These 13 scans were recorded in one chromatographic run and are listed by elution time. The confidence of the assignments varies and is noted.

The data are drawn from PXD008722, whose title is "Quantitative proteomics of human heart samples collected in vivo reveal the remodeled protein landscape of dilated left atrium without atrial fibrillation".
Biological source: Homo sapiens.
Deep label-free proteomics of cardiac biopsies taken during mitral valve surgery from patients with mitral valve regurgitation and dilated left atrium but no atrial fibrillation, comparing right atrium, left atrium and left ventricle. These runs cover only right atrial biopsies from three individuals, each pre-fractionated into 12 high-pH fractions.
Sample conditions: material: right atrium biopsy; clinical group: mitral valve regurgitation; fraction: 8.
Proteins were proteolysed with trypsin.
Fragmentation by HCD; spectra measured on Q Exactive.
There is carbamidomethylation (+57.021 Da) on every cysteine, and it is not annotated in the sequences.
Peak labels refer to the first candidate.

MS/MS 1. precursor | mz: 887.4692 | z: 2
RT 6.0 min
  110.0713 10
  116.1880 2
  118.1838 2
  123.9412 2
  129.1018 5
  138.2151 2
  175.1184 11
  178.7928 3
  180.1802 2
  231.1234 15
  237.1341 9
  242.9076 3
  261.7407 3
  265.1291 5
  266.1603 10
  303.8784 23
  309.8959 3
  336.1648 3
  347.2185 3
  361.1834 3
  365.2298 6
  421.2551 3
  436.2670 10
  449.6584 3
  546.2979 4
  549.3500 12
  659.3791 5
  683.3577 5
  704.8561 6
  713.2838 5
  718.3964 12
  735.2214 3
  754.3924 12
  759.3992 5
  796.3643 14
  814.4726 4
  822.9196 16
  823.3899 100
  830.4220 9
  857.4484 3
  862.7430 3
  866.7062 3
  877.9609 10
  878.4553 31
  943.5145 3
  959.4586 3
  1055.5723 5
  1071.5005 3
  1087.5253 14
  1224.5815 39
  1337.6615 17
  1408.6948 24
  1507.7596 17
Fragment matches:
- imm(H), 110.07
- y1, 175.12
- int(HV), 237.13
- b2, 266.16
- b3-18, 347.22
- y3, 361.18
- b3, 365.23
- int(HVAL), 421.26
- b4, 436.27
- y5, 546.30
- b5, 549.35
- y6, 683.36
- y12(2+), 704.86
- y13(2+), 754.39
- b7, 814.47
- y14(2+), 822.92
- y7, 830.42
- parent-18(2+), 877.96
- parent-17(2+), 878.46
- b8, 943.51
- y8, 959.46
- y9, 1087.53
- y10, 1224.58
- y11, 1337.66
- y12, 1408.69
- y13, 1507.76
Call: KHVALHQEFHGKGER at M+1
Match probability: 0.99
Close rivals: -
Mods: none; Bonds covered: 12 of 14; Neutral mass: 1772.924 Da (M+1 peak)

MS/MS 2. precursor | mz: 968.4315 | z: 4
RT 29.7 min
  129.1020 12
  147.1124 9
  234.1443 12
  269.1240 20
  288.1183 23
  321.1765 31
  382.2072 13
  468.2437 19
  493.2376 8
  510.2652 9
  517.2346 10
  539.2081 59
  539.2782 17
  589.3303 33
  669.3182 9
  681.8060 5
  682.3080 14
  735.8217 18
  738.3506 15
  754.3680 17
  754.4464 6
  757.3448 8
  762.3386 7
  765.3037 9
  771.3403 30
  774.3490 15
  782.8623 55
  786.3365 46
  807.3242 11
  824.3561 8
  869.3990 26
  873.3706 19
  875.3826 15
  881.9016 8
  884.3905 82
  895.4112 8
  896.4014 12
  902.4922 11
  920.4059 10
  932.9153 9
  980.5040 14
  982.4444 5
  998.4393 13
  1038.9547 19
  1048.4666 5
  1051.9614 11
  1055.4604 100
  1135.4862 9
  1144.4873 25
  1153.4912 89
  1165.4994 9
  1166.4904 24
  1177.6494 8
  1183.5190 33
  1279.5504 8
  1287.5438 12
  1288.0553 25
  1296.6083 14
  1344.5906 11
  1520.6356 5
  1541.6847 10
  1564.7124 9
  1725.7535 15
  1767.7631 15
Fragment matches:
- y1-18, 129.10
- y1, 147.11
- y2, 234.14
- int(PGN), 269.12
- y3, 321.18
- int(PGNL), 382.21
- y4, 468.24
- int(PGNLQ), 510.27
- b5, 517.23
- int(PPDGGD), 539.21
- y5, 539.28
- b15(2+), 735.82
- y7, 754.37
- b16-18(2+), 762.34
- b16(2+), 771.34
- y15-17(2+), 774.35
- y15(2+), 782.86
- b8, 786.34
- y8, 869.40
- b9, 873.37
- b18-18(2+), 875.38
- b18(2+), 884.39
- b28(3+), 896.40
- b19(2+), 932.92
- y9, 998.44
- b21(2+), 1038.95
- y21(2+), 1051.96
- y10, 1055.46
- b24-18(2+), 1144.49
- b24(2+), 1153.49
- y11-18, 1165.50
- y11-17, 1166.49
- y11, 1183.52
- b27(2+), 1287.54
- b27(2+)+i, 1288.06
- y12, 1296.61
- b16, 1541.68
- y15, 1564.71
- b18, 1767.76
Call: EGSRSPGDSPGGKEEAPEPPDGGDPGNLQGEDSQAFSSK at M+1
Match probability: 0.99
Close rivals: -
Mods: none; Bonds covered: 20 of 38; Neutral mass: 3869.697 Da (M+1 peak)

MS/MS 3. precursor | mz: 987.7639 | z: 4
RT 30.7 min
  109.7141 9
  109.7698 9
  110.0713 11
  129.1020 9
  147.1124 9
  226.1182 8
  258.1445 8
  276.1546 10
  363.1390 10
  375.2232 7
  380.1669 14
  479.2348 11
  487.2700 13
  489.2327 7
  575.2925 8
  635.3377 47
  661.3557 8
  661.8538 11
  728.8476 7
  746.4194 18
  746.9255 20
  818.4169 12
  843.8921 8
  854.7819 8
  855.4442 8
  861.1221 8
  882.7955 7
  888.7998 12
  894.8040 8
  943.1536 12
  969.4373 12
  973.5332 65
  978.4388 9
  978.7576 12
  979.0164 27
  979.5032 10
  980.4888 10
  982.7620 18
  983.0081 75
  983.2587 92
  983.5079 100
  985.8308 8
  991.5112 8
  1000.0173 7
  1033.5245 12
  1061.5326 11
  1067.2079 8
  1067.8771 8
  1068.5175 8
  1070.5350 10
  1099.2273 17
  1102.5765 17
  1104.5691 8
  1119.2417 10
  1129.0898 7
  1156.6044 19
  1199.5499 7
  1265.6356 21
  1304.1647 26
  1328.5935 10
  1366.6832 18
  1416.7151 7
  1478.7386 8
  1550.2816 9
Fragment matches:
- imm(H), 110.07
- y1-18, 129.10
- y1, 147.11
- int(QP), 226.12
- y2-18, 258.14
- y2, 276.15
- b3-17, 363.14
- y3, 375.22
- b3, 380.17
- b4, 479.23
- y8(2+), 487.27
- int(PYVE), 489.23
- b5-17, 575.29
- y5, 635.34
- b12-18(2+), 661.36
- b12-17(2+), 661.85
- y20(3+), 818.42
- y8, 973.53
- parent-18(4+), 982.76
- parent-17(4+), 983.01
- parent-17(4+)+i, 983.26
- parent-17(4+)+2i, 983.51
- b18-17(2+), 991.51
- b18(2+), 1000.02
- y27(3+), 1033.52
- y9, 1102.58
- b29(3+), 1104.57
- y30(3+), 1156.60
- y10, 1265.64
- y22(2+), 1304.16
- y11, 1366.68
- b26-17(2+), 1478.74
Call: QNHVLKQPAVSHPGHRPDKEPNLTYEPQLPYVEK at M+2
Match probability: 0.85
Close rivals: none of these, probability 0.15
Mods: none; Bonds covered: 14 of 33; Neutral mass: 3947.026 Da (M+2 peak)

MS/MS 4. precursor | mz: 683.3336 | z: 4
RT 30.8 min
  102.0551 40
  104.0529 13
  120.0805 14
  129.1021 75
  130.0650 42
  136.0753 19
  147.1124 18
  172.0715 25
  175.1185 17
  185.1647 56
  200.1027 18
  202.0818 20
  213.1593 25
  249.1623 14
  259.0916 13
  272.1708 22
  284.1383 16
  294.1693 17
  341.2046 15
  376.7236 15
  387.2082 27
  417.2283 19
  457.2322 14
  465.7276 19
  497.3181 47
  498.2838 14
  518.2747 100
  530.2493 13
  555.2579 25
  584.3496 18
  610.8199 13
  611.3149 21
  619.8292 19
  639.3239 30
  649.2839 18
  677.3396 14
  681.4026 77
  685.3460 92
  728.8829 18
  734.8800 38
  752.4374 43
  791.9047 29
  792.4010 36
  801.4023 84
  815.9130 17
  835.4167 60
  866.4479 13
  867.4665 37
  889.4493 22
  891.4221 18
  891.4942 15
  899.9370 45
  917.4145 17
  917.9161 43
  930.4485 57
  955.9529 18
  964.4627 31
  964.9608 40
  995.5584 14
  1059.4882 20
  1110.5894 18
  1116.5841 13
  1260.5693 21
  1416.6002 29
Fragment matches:
- imm(E), 102.06
- imm(M), 104.05
- y1, 175.12
- int(SN), 202.08
- y4(2+), 249.16
- int(EE), 259.09
- y2, 272.17
- int(PW), 284.14
- y6(2+), 341.20
- y7(2+), 376.72
- b3, 417.23
- y12(3+), 457.23
- b7(2+), 465.73
- y4, 497.32
- y9(2+), 498.28
- b4, 518.27
- b8(2+), 530.25
- y5, 584.35
- y11-18(2+), 610.82
- y11-17(2+), 611.31
- y11(2+), 619.83
- y6, 681.40
- y12(2+), 685.35
- y13(2+), 734.88
- y7, 752.44
- y14(2+), 791.90
- y14(2+)+i, 792.40
- b6, 801.40
- y15(2+), 835.42
- b7-64, 866.45
- y8, 867.47
- y16-17(2+), 891.42
- y16(2+), 899.94
- b7, 930.45
- y17-17(2+), 955.95
- y17(2+), 964.46
- y17(2+)+i, 964.96
- y9, 995.56
- b8, 1059.49
- y10, 1110.59
- b10, 1260.57
Call: RLM(ox)TPWEESNVMQDKDAPSPKPR at M+2
Match probability: 0.99
Close rivals: -
Mods: oxidation on M3; Bonds covered: 18 of 22; Neutral mass: 2729.305 Da (M+2 peak)

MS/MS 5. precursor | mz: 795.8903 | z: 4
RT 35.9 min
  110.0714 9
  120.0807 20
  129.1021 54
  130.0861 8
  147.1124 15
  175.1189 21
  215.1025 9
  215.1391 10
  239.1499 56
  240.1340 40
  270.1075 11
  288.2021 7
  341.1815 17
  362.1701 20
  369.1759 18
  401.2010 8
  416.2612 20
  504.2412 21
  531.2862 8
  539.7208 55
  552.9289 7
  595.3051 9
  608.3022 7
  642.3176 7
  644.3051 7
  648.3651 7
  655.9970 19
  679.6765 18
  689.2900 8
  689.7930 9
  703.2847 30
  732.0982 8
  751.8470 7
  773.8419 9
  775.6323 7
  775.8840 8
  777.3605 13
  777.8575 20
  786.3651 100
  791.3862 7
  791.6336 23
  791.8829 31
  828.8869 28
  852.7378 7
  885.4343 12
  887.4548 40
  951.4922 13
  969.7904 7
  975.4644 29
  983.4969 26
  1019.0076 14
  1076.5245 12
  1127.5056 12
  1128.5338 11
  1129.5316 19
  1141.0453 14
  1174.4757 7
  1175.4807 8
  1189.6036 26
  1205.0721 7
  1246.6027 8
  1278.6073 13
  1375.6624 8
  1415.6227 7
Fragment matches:
- imm(H), 110.07
- b2-18(2+), 120.08
- y1-18, 129.10
- y1-17, 130.09
- y1, 147.11
- b2-18, 239.15
- b2-17, 240.13
- int(PDG), 270.11
- int(KPD), 341.18
- int(PDGV), 369.18
- y4, 504.24
- y14(3+), 552.93
- b6-17, 608.30
- int(PDGVFQ), 644.31
- y17(3+), 656.00
- y18(3+), 679.68
- y13-17(2+), 751.85
- parent-18(4+), 791.39
- parent-17(4+), 791.63
- parent-17(4+)+i, 791.88
- y14(2+), 828.89
- y22(3+), 852.74
- y15(2+), 885.43
- y17-64(2+), 951.49
- y26(3+), 975.46
- y17(2+), 983.50
- y18(2+), 1019.01
- y19(2+), 1076.52
- b10-17, 1127.51
- y20(2+), 1141.05
- y21(2+), 1205.07
- y22-64(2+), 1246.60
- y22(2+), 1278.61
Call: QKPDGVFQEDAPVIHQEM(ox)IGGLRN(deam)NNEK
Match probability: 0.50
Close rivals: QKPDGVFQEDAPVIHQ(deam)EM(ox)IGGLRNNNEK, probability 0.10; QKPDGVFQEDAPVIHQEM(ox)IGGLRNN(deam)NEK, probability 0.10; QKPDGVFQEDAPVIH(ox)QEMIGGLRN(deam)NNEK, probability 0.10; none of these, probability 0.20
The fragments leave the site open.
Neutral mass: 3179.532 Da

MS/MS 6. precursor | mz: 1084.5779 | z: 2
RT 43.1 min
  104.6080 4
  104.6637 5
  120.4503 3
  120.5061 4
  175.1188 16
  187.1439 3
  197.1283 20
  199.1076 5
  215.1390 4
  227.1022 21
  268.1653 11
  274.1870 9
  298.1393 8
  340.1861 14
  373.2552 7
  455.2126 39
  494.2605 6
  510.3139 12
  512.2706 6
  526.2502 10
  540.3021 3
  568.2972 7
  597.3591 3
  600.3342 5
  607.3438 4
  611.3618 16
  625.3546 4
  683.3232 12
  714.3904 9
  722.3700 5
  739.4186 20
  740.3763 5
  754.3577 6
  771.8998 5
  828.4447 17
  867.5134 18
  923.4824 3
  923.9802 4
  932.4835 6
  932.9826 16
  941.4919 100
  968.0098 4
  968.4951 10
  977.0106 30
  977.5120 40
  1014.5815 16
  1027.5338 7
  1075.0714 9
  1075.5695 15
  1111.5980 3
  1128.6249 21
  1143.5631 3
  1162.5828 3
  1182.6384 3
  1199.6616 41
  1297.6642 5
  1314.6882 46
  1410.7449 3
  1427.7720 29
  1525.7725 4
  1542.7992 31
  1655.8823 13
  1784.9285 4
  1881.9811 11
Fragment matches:
- y1, 175.12
- a2, 187.14
- b2-18, 197.13
- int(PE-28), 199.11
- b2, 215.14
- int(PE), 227.10
- b3-18, 268.17
- y2, 274.19
- int(APE), 298.14
- int(PEL), 340.19
- y3, 373.26
- int(PELD), 455.21
- b5-18, 494.26
- y4, 510.31
- b5, 512.27
- int(PELDI), 568.30
- a6, 597.36
- y10(2+), 600.33
- b6-18, 607.34
- y5, 611.36
- b6, 625.35
- int(PELDID), 683.32
- y12(2+), 714.39
- b7-18, 722.37
- y6, 739.42
- b7, 740.38
- y13(2+), 771.90
- y14(2+), 828.44
- y7, 867.51
- y16-18(2+), 932.48
- y16-17(2+), 932.98
- y16(2+), 941.49
- y17-18(2+), 968.01
- b9, 968.50
- y17(2+), 977.01
- y17(2+)+i, 977.51
- y8, 1014.58
- y18(2+), 1027.53
- parent-18(2+), 1075.07
- parent-17(2+), 1075.57
- y9-17, 1111.60
- y9, 1128.62
- y10-17, 1182.64
- y10, 1199.66
- y11-17, 1297.66
- y11, 1314.69
- y12, 1427.77
- y13-17, 1525.77
- y13, 1542.80
- y14, 1655.88
- y15, 1784.93
- y16, 1881.98
Call: LTAPELDIDANFKQTHVVR at M+1
Match probability: 0.99
Close rivals: -
Mods: none; Bonds covered: 18 of 18; Neutral mass: 2167.141 Da (M+1 peak)

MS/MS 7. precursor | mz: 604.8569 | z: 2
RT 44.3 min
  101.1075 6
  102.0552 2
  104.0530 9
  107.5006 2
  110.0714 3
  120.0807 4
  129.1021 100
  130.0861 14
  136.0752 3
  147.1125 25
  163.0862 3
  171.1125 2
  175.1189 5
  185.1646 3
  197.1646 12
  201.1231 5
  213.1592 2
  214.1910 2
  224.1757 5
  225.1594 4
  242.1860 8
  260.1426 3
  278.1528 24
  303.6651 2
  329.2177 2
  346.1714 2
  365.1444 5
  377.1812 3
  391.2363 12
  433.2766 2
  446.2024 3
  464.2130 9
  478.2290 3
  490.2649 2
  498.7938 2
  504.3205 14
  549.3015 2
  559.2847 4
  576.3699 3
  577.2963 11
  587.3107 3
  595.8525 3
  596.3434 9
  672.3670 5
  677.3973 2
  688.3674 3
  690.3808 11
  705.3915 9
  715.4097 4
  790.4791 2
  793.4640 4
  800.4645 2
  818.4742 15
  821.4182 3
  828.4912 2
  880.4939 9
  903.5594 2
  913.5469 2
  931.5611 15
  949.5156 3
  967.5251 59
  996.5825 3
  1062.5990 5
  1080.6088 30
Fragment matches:
- a1, 101.11
- imm(M), 104.05
- y1-18, 129.10
- y1-17, 130.09
- y1, 147.11
- int(VL-28), 185.16
- int(LS), 201.12
- int(VL), 213.16
- a2, 214.19
- b2-18, 224.18
- b2-17, 225.16
- b2, 242.19
- y2-18, 260.14
- y2, 278.15
- b5(2+), 303.67
- b3, 329.22
- int(SSW(kyn)), 365.14
- int(SW(kyn)V), 377.18
- y3, 391.24
- int(SSW(kyn)V), 464.21
- int(LSSW(kyn)), 478.23
- int(SW(kyn)VL), 490.26
- y4, 504.32
- parent-18(2+), 595.85
- parent-17(2+), 596.34
- a6, 677.40
- b6-17, 688.37
- b6, 705.39
- a7, 790.48
- y6, 793.46
- b7-18, 800.46
- b7, 818.47
- y7, 880.49
- a8, 903.56
- b8-18, 913.55
- b8, 931.56
- y8-18, 949.52
- y8, 967.53
- b9, 1062.60
- y9, 1080.61
Call: KLSSW(kyn)VLLMK
Match probability: 0.90
Close rivals: -
Mods: oxidation to kynurenine on W5; Bonds covered: 9 of 9; Neutral mass: 1207.699 Da

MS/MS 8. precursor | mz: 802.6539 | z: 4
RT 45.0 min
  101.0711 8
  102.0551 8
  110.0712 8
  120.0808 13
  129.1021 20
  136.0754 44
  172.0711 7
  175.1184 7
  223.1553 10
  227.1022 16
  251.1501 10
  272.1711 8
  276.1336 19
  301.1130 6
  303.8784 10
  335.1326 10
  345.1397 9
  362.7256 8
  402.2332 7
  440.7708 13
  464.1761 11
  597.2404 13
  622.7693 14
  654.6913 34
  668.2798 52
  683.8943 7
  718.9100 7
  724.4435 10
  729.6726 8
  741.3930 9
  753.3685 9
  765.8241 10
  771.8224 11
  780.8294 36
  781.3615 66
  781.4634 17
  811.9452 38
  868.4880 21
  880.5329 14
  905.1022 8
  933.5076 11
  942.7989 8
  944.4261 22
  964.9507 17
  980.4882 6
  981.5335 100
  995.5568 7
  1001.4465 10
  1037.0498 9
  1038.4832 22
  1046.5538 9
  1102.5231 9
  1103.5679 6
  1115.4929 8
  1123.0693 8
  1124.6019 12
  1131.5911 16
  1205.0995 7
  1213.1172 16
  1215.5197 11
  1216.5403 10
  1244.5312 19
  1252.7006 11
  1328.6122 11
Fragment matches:
- imm(E), 102.06
- imm(H), 110.07
- imm(Y), 136.08
- int(GN), 172.07
- y1, 175.12
- a2, 223.16
- int(EP), 227.10
- b2, 251.15
- y2, 272.17
- int(GNE), 301.11
- int(YGN), 335.13
- y7(2+), 362.73
- y9(2+), 440.77
- int(YGNE), 464.18
- b5, 597.24
- b11(2+), 622.77
- y19(3+), 654.69
- b6, 668.28
- y14(2+), 718.91
- y7, 724.44
- a7, 753.37
- b7, 781.36
- y8, 781.46
- y16(2+), 811.95
- y17(2+), 868.49
- y9, 880.53
- b8, 944.43
- y19(2+), 981.53
- y10, 995.56
- b9, 1001.45
- y20-18(2+), 1037.05
- b10, 1115.49
- y22-17(2+), 1123.07
- y11, 1124.60
- y22(2+), 1131.59
- y23(2+), 1213.12
- a11, 1216.54
- b11, 1244.53
- y12, 1252.70
Call: HIDCAAIYGNEPEIGEALKEDVGPGKAVPR at M+2
Match probability: 0.99
Close rivals: -
Mods: only the fixed ones; Bonds covered: 19 of 29; Neutral mass: 3206.586 Da (M+2 peak)

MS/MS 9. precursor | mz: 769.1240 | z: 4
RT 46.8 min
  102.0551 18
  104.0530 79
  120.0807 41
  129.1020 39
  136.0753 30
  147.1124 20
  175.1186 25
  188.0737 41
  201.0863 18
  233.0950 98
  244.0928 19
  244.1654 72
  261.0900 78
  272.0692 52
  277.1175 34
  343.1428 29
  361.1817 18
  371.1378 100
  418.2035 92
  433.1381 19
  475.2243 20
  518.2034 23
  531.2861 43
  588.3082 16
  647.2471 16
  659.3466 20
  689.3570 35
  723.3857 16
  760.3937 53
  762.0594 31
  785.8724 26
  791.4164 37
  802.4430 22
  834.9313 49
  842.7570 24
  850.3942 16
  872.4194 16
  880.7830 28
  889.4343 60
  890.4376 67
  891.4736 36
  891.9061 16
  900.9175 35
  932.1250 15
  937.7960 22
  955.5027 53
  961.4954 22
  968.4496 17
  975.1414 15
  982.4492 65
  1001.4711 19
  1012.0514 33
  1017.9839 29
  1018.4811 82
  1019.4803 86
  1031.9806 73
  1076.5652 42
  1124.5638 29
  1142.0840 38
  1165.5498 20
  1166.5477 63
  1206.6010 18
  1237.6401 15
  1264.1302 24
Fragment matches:
- imm(E), 102.06
- imm(M), 104.05
- y1-18, 129.10
- y1, 147.11
- a2, 233.10
- b2, 261.09
- b4, 433.14
- y14(2+), 791.42
- y15(2+), 834.93
- y22(3+), 842.76
- y16(2+), 891.47
- y25(3+), 937.80
- y17(2+), 955.50
- y18(2+), 1012.05
- y19(2+), 1076.57
- y20(2+), 1142.08
- y21(2+), 1206.60
Call: MEGDLNEMEIQLSHANRMAAEAQKQVK at M+2
Match probability: 0.90
Close rivals: -
Mods: none; Bonds covered: 12 of 26; Neutral mass: 3072.467 Da (M+2 peak)

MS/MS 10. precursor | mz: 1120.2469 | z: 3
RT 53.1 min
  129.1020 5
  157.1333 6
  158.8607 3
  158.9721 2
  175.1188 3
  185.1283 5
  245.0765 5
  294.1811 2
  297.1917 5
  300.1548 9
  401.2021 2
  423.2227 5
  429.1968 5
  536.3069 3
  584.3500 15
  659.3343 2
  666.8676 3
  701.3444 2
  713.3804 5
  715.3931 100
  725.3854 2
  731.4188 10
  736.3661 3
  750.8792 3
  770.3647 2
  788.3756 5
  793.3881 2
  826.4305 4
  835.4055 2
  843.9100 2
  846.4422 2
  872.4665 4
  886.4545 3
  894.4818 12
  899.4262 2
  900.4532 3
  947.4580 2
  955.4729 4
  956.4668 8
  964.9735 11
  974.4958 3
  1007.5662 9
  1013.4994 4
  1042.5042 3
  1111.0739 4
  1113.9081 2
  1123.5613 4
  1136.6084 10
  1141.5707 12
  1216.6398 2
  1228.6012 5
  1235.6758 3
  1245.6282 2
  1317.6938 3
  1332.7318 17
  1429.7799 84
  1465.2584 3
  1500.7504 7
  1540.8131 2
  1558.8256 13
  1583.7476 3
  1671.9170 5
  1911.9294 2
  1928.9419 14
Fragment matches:
- a2, 157.13
- y1, 175.12
- b2, 185.13
- int(DE), 245.08
- int(PPV), 294.18
- int(PAK), 297.19
- b3, 300.15
- a4, 401.20
- int(EPPV), 423.22
- b4, 429.20
- int(PPVEL), 536.31
- y5, 584.35
- y11(2+), 666.87
- y12(2+), 715.39
- b7, 725.39
- y6, 731.42
- b14(2+), 736.37
- b15(2+), 793.39
- b8, 826.43
- b16-17(2+), 835.41
- b16(2+), 843.91
- y7, 894.48
- b17(2+), 900.45
- b9, 955.47
- b18-17(2+), 956.47
- b18(2+), 964.97
- y8, 1007.57
- b19(2+), 1013.50
- b10, 1042.50
- parent-18(3+), 1113.91
- b11-18, 1123.56
- y9, 1136.61
- b11, 1141.57
- b12, 1228.60
- y10, 1235.68
- y11, 1332.73
- y12, 1429.78
- y26(2+), 1465.26
- y13-18, 1540.81
- y13, 1558.83
- y14, 1671.92
- b18-17, 1911.93
- b18, 1928.94
Call: ALDEPAKTESVSKDNTLEPPVELYFPAQLR at M+1
Match probability: 0.99
Close rivals: -
Mods: none; Bonds covered: 22 of 29; Neutral mass: 3357.719 Da (M+1 peak)

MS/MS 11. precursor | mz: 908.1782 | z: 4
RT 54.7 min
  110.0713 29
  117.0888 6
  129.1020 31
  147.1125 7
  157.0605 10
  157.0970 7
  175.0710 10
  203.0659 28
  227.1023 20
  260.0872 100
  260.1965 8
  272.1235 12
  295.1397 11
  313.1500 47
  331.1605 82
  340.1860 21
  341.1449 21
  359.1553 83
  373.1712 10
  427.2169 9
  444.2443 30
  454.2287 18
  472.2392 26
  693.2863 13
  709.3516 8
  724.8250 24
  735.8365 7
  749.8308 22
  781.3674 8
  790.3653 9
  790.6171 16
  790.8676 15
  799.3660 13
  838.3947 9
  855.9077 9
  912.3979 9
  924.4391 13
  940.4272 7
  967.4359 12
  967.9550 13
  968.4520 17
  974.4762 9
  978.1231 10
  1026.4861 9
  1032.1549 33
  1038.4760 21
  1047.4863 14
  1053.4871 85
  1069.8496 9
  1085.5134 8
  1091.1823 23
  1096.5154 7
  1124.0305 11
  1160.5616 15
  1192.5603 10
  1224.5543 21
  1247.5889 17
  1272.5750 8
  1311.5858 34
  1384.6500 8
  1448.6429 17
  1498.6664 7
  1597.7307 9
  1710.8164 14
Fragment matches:
- imm(H), 110.07
- y1-18, 129.10
- y1, 147.11
- int(GV), 157.10
- a2, 175.07
- b2, 203.07
- int(PE), 227.10
- b3, 260.09
- y2, 260.20
- int(N(deam)GV), 272.12
- a4, 331.16
- int(LPE), 340.19
- b4-18, 341.14
- b4, 359.16
- a5, 444.24
- b5-18, 454.23
- b5, 472.24
- y6, 709.35
- y12(2+), 724.83
- y13(2+), 781.37
- y7, 838.39
- y24(3+), 940.43
- y8, 967.44
- y9-64, 974.48
- y25(3+), 978.12
- y9, 1038.48
- y27(3+), 1053.49
- y28(3+), 1091.18
- y20(2+), 1124.03
- y10-64, 1160.56
- y21(2+), 1192.56
- y10, 1224.55
- y11-64, 1247.59
- y22(2+), 1272.58
- y11, 1311.59
- y12-64, 1384.65
- y12, 1448.64
Call: SN(deam)GVLPELFQCHGTADELVLHSWAEETNSM(ox)LK
Match probability: 0.90
Close rivals: -
Mods: deamidation on N2 and oxidation on M30; Bonds covered: 19 of 31; Neutral mass: 3628.684 Da

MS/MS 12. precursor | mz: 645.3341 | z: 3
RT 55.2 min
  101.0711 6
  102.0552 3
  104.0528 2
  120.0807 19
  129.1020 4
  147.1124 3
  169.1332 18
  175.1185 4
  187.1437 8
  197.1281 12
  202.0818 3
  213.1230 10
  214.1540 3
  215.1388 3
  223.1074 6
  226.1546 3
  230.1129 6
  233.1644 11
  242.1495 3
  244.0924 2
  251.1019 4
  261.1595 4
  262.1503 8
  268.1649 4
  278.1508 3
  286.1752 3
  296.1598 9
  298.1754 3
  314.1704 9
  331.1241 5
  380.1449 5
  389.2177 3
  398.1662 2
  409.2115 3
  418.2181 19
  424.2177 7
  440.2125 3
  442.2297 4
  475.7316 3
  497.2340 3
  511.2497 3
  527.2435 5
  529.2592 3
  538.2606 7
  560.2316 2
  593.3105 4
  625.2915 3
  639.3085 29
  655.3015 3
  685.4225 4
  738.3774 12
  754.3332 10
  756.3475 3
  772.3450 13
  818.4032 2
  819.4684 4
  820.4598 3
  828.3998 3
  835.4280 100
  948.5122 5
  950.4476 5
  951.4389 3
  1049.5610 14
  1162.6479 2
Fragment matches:
- imm(Q), 101.07
- imm(E), 102.06
- imm(F), 120.08
- int(PV-28), 169.13
- y1, 175.12
- int(IT-28), 187.14
- int(PV), 197.13
- int(SN), 202.08
- b2, 213.12
- int(IT), 215.14
- int(TQ), 230.11
- int(NE), 244.09
- y2, 262.15
- a3, 286.18
- b3-18, 296.16
- int(PVT), 298.18
- b3, 314.17
- int(SNE), 331.12
- y7-18(2+), 409.21
- y7(2+), 418.22
- b4-18, 424.22
- b4, 442.23
- b5-18, 511.25
- b5, 529.26
- y4, 538.26
- b6-18, 625.29
- y5, 639.31
- y6, 738.38
- b7-18, 754.33
- b7, 772.35
- y7-17, 818.40
- y7, 835.43
- y8, 948.51
- y9, 1049.56
- y10, 1162.65
Call: (fo)-LATQSNEITIPVTFESR
Match probability: 0.90
Close rivals: -
Mods: formylation on the N-terminus; Bonds covered: 13 of 16; Neutral mass: 1932.980 Da

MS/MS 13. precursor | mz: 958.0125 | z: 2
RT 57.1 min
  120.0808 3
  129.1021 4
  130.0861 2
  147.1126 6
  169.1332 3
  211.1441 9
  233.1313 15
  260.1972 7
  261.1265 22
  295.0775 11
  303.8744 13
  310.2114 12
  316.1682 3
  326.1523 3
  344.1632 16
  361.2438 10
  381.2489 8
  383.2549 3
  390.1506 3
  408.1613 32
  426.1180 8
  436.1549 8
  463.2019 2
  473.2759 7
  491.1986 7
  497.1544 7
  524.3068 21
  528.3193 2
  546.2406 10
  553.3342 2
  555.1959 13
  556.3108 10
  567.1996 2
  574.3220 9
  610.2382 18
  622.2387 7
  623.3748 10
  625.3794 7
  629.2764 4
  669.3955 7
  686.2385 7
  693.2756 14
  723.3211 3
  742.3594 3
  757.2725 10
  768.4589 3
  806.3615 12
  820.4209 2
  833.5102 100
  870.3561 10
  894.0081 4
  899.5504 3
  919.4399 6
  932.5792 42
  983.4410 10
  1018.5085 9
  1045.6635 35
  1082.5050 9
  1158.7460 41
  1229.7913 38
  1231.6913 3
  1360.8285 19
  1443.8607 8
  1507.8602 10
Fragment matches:
- y1-18, 129.10
- y1-17, 130.09
- y1, 147.11
- int(PL), 211.14
- y2, 260.20
- int(LVP), 310.21
- int(MAL), 316.17
- y3, 361.24
- b3-18, 390.15
- b3, 408.16
- int(M(ox)MAL), 463.20
- int(PLVY), 473.28
- b4-64, 491.20
- y4, 524.31
- b4, 555.20
- int(PLVYT), 574.32
- b5-64, 622.24
- y5, 623.37
- b5, 686.24
- b6-64, 693.28
- b6, 757.27
- b7-64, 806.36
- y7, 833.51
- b7, 870.36
- b8-64, 919.44
- y8, 932.58
- b8, 983.44
- b9-64, 1018.51
- y9, 1045.66
- b9, 1082.51
- y10, 1158.75
- y11, 1229.79
- y12, 1360.83
- y13-64, 1443.86
- y13, 1507.86
Call: MLM(diox)M(ox)MALLVPLVYTIK
Match probability: 0.70
Close rivals: M(diox)LMM(ox)MALLVPLVYTIK, probability 0.15
The fragments leave the site open.
Neutral mass: 1914.010 Da